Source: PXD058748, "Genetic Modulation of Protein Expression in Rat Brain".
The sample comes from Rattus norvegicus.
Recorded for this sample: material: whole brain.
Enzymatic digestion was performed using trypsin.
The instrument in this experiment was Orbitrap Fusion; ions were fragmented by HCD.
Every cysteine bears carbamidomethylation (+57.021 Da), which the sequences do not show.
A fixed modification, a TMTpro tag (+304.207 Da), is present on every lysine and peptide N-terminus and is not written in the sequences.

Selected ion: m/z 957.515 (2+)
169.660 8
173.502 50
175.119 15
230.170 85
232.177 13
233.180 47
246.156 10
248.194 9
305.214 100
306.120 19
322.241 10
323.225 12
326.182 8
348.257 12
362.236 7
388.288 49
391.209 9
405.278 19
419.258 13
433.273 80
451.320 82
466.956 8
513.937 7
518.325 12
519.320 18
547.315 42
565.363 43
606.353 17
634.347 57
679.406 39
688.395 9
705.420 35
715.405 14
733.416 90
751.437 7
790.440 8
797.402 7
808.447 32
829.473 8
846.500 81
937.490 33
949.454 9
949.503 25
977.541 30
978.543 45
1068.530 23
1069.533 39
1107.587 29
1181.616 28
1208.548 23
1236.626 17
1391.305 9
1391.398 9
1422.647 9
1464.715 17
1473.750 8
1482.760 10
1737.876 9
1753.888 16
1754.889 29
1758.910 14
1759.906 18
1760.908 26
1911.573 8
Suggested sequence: QNSVLMEENNK - very strong
Modified residues: only the fixed ones | Intensity explained: 52% | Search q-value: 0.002 | Measured neutral mass: 1913.015 Da | Residues whose order the peaks leave open: none
Fragment annotation: 305.214: cleaved tag; 733.416: b4; 451.320: y1; 846.500: b5; 433.273: b1; 634.347: b3; 565.363: y2; 547.315: b2; 679.406: y3; 705.420: a4; 937.490: y5; 808.447: y4; 977.541: b6; 1181.616: y7; 1068.530: y6; 405.278: a1; 519.320: a2; 606.353: a3; 715.405: b4-H2O; 790.440: y4-H2O; 829.473: b5-NH3